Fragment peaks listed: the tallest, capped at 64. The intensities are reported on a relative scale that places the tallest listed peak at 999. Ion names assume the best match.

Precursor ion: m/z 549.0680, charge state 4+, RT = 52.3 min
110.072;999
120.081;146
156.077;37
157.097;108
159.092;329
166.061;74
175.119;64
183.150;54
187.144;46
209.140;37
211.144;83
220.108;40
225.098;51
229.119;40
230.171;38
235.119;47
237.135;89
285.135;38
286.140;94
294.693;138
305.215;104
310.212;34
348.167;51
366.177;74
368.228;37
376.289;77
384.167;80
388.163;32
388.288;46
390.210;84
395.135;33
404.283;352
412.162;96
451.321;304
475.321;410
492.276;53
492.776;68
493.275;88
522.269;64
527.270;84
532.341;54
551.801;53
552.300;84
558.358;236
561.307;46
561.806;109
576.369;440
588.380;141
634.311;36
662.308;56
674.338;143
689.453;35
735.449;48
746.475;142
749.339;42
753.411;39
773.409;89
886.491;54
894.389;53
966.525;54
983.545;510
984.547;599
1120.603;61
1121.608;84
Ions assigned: 175.12 [y(1) +R], 390.21 [y(3) +TN], 527.27 [y(4) +H], 674.34 [y(5) +F], 773.41 [y(6) +V], 886.49 [y(7) +L], 983.55 [y(8) +P], 492.28 [y(8)²⁺], 1120.60 [y(9) +H], 404.28 [b(1) +[+304.2071]-V], 475.32 [b(2) +A], 576.37 [b(3) +T], 689.45 [b(4) +L], 746.48 [b(5) +G], 966.53 [y(8)-NH3], 551.80 [y(9)-H2O²⁺], 558.36 [b(3)-H2O], 376.29 [a(1)], 157.10 [int(GV)], 183.15 [int(PL-CO)], 209.14 [int(VH-CO)], 211.14 [int(PL)], 229.12 [int(VE)], 235.12 [int(HP)], 237.14 [int(VH)], 285.14 [int(FH)], 286.14 [int(GVE)], 310.21 [int(PLV)], 348.17 [int(EVH-H2O)], 366.18 [int(EVH)], 110.07 [imm. H], 120.08 [imm. F], 305.22 [tag ion], 984.55 [y(8) isotope], 1121.61 [y(9) isotope]
Peptide matches:
1. [+304.2071]-VATLGVEVHPLVFHTNR: 0.99
Modifications: a TMTpro tag on the N-terminus | Bonds covered: 13 of 16 | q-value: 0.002 | Protein match: GTP-binding nuclear protein Ran (RAN, P62826) | Residues: 40-56 | Precursor neutral mass: 2192.243 Da | Cleavage: one end was not made by the enzyme | Stretches of unproven order: V6-V8, T15-N16

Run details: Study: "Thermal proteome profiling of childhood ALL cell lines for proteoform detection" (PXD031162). Taxonomy: Homo sapiens. Conditions of this sample: material: cells; health: childhood B cell precursor acute lymphoblastic leukemia; extract: soluble protein after heat treatment; fraction: 55. Digestion: trypsin. Acquisition details: instrument Q Exactive HF, fragmentation HCD.